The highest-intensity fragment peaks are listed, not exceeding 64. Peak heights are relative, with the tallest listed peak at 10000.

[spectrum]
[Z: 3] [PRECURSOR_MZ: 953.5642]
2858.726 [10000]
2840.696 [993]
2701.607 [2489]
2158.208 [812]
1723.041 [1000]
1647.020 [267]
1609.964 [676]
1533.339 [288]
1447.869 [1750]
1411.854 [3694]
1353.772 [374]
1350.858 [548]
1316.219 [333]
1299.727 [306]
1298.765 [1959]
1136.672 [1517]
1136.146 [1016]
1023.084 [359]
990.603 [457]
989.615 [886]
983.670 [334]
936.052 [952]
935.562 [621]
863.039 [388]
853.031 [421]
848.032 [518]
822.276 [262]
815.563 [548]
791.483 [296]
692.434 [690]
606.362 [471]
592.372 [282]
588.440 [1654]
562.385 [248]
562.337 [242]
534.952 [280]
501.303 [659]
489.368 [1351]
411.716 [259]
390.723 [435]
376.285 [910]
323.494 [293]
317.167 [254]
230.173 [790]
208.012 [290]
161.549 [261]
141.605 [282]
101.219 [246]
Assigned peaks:
- 376.285: y1 +K[TMT6plex]
- 489.368: y2 +L
- 588.440: y3 +V
- 815.563: y5 +NI
- 989.615: y6 +C[Propionamide]
- 1136.672: y7 +F
- 1447.869: y10 +PTI
- 501.303: b5^2
- 606.362: b7^2 +PL
- 1298.765: b8 +S
- 1411.854: b9 +L
- 1609.964: b11 +PT
- 1723.041: b12 +I
- 935.562: b13^2 +F
- 2158.208: b15 +C[Propionamide]N
- 1136.146: b16^2 +I
- 853.031: b12-18^2
- 2858.726: precursor
- 230.173: intact tag
Assignment: [TMT6plex]-NEGNK[TMT6plex]PLSLPTIFC[Propionamide]NIVLK[TMT6plex] (almost certain)
PTMs: a TMT 6/10/11-plex tag on the N-terminus, a TMT 6/10/11-plex tag on K5, propionamide on C14 and a TMT 6/10/11-plex tag on K19
Elemental formula: C122[13C]12H223N28[15N]3O34S
Monoisotopic mass: 2857.6708 Da
Precursor error: -0.0 ppm
Matched intensity: 70%
Backbone bonds with an ion: 12 of 18
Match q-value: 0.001
Protein: 1-phosphatidylinositol 4,5-bisphosphate phosphodiesterase (Plcb4, Q91UZ1)
Position in protein: 803-821

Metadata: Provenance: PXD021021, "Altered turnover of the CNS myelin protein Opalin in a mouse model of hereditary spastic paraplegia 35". Derived from Mus musculus. The study asks how loss of fatty acid 2-hydroxylase (FA2H), the cause of spastic paraplegia 35, changes the protein make-up of central nervous system myelin. Brain myelin from wild-type and FA2H knockout mice aged 6, 13 and 17 months was compared by TMT-labelled quantitative proteomics. Conditions of this sample: material: brain myelin; mixed conditions: wild type and FA2H knockout at 6, 13 and 17 months. The peptides come from proteins digested with trypsin. Source instrument: LTQ Orbitrap Velos. Peaks come from MaxQuant's processed lists, in which most multiply charged fragments are given as 1+.